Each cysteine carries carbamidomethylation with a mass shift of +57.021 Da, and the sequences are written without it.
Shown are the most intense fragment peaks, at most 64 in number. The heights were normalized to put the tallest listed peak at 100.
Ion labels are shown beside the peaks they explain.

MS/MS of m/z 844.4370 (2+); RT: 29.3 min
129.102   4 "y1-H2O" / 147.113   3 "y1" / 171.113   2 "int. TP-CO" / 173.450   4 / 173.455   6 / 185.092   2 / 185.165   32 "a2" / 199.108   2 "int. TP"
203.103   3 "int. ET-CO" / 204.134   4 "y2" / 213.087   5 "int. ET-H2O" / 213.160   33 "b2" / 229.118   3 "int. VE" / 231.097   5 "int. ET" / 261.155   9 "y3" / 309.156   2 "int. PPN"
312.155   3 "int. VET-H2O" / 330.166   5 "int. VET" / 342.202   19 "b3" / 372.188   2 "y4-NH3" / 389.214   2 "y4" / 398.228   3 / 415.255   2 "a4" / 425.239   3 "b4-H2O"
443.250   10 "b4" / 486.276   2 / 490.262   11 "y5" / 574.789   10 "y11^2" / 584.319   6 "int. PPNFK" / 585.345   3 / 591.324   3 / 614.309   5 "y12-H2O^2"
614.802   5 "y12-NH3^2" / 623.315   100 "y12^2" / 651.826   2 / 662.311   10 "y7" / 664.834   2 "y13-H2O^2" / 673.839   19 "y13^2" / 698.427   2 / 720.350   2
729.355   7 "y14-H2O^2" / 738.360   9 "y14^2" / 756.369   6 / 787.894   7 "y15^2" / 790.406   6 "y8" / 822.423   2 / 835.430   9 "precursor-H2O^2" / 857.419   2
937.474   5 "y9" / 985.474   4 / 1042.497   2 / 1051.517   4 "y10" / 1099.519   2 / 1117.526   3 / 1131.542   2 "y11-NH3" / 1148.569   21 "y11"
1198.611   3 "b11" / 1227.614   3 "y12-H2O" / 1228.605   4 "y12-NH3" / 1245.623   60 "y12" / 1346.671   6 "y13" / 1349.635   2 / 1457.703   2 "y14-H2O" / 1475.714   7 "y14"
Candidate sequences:
1. IVETPPNFKGDTQGGK (prob. 0.99)
Elemental formula: C74H118N20O25
Monoisotopic mass: 1686.8577 Da
Precursor error: +1.0 ppm
Explained intensity: 90%
Bond coverage: 14 of 15
Measured neutral mass: 1686.859 Da
Order not fixed by the main ion series: G10-D11

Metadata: Species listed for the study: Sulfurospirillum multivorans and Sulfurospirillum cavolei NBRC 109482. Sample details: material: cells; extract: crude extract, short SDS gel cleanup. Proteins were cut into peptides with trypsin. Recorded with HCD fragmentation (instrument: Orbitrap Fusion).